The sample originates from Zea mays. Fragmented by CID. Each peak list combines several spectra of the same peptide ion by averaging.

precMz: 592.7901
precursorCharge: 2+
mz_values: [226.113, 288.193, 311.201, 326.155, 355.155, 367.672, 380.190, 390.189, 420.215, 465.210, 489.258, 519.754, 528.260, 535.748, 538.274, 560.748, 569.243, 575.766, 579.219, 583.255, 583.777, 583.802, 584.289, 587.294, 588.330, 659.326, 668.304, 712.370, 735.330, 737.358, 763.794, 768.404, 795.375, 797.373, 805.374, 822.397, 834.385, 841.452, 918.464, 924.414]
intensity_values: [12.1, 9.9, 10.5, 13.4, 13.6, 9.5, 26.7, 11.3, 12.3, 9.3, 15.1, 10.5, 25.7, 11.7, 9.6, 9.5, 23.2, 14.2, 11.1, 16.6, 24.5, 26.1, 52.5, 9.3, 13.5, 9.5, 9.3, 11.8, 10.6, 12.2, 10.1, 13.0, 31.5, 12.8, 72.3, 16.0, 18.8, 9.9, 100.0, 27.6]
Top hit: EHLGC[Carbamidomethyl]VVENK
Confidence: 99%
PTMs: carbamidomethylation on C5
Molecular formula: C49H81N15O17S
Calculated monoisotopic mass: 1183.5656 Da
Intensity explained: 48%
Backbone bonds with an ion: 7 of 9
Identified fragments: [(390.19, "y3 +ENK"), (489.26, "y4 +V"), (588.33, "y5 +V"), (805.37, "y7 +GC[Carbamidomethyl]"), (918.46, "y8 +L"), (528.26, "y9 2+ +H"), (380.19, "b3 +EHL"), (795.38, "b7"), (924.41, "b8 +E"), (519.75, "y9-NH3 2+"), (579.22, "b5-H2O"), (583.78, "precursor-H2O 2+")]